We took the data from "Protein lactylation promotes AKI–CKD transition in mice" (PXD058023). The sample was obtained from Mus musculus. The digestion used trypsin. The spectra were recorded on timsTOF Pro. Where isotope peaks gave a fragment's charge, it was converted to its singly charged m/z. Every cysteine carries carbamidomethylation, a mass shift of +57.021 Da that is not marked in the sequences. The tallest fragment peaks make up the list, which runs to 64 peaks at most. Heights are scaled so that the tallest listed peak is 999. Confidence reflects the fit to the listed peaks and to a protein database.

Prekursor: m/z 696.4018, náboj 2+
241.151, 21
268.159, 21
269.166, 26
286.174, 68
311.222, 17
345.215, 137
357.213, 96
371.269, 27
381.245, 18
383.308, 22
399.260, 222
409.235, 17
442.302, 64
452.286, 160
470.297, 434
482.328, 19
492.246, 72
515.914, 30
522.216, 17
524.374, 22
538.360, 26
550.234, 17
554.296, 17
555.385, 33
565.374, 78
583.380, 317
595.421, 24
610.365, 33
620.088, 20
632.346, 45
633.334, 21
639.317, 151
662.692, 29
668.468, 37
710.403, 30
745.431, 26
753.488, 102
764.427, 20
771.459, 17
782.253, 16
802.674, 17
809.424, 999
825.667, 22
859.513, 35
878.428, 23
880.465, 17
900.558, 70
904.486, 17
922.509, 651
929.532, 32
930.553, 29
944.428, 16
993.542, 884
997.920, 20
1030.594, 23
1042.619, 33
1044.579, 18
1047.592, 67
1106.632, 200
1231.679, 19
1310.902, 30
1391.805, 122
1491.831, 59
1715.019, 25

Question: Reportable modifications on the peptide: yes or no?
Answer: Yes, the peptide is modified: oxidation on M10.

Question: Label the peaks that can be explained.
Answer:
mz,ion
345.22,y3
492.25,y4
639.32,y5
809.42,y7
922.51,y8
993.54,y9
1106.63,y10
610.37,y11(2+)
286.17,b3
399.26,b4
470.30,b5
583.38,b6
753.49,b8
900.56,b9
1047.59,b10
632.35,y6-CH4SO
904.49,y8-H2O
381.25,b4-H2O
452.29,b5-H2O
565.37,b6-H2O
442.30,a5
555.39,a6
1391.81,prec

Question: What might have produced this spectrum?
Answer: TALLAIIGFM(+15.99)PTK
Conf.: very strong, 98%
Also possible: none close

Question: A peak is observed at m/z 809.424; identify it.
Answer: What appears at m/z 809.424 is y7, namely the last 7 residues (IGFMPTK), charge 1+.